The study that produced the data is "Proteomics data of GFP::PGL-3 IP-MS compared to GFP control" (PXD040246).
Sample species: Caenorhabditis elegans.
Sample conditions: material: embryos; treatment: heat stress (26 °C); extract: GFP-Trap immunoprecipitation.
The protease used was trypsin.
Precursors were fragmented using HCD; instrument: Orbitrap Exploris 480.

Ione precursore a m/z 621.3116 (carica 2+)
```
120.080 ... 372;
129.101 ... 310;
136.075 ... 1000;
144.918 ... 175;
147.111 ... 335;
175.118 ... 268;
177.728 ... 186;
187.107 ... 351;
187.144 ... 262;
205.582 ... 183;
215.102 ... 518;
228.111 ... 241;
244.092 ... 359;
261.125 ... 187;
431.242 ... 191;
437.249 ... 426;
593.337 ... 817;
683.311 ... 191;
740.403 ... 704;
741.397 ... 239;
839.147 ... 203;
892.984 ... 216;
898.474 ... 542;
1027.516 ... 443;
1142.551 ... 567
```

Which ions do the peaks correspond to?
136.075 -> imm Y, 593.337 -> y(5)+, 740.403 -> y(6)+, 1142.551 -> y(10)+, 898.474 -> y(8)+, 215.102 -> b(2)+, 1027.516 -> y(9)+, 437.249 -> y(3)+, 120.080 -> imm F, 187.107 -> a(2)+, 175.118 -> y(1)+

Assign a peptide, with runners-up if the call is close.
  VDEGTFGVVYR 99%

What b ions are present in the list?
b2.

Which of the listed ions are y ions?
y1, y3, y5, y6, y8, y9 and y10.